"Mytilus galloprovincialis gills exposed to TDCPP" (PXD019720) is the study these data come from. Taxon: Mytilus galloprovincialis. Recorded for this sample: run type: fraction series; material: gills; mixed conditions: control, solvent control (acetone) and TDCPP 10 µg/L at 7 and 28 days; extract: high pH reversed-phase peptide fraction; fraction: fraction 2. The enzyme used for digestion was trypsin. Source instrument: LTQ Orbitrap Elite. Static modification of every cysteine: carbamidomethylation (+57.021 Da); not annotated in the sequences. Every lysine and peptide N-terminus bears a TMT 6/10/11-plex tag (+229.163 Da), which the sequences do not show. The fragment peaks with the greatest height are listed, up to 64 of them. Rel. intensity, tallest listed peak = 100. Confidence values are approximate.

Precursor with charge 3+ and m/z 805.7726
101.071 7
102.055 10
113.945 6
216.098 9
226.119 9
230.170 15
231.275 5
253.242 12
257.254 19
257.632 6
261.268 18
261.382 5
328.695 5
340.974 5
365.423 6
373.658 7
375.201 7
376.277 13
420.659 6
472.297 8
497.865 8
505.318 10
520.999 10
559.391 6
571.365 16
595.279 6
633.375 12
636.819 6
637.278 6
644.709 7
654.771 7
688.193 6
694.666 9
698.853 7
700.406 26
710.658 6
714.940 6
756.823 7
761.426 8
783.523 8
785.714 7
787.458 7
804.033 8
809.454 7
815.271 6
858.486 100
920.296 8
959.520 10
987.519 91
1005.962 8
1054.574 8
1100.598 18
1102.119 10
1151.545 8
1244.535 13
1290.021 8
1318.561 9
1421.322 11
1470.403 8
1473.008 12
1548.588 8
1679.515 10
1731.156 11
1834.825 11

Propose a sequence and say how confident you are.
1. ELVETGELESQLPQQEK 99%

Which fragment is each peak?
| m/z | ion |
|---|---|
| 376.277 | y1 |
| 505.318 | y2 |
| 633.375 | y3 |
| 761.426 | y4 |
| 472.297 | b2 |
| 571.365 | b3 |
| 700.406 | b4 |
| 858.486 | b6 |
| 987.519 | b7 |
| 1100.598 | b8 |
| 959.520 | a7 |
| 216.098 | internal SQ |
| 226.119 | internal PQ |
| 101.071 | Imm-Q |
| 102.055 | Imm-E |
| 230.170 | intact tag |

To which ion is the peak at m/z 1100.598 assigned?
The peak at m/z 1100.598 is b8: the first 8 residues (ELVETGEL), charge 1+.

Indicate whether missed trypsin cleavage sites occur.
Count: 0.

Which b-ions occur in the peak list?
b2, b3, b4, b6, b7 and b8.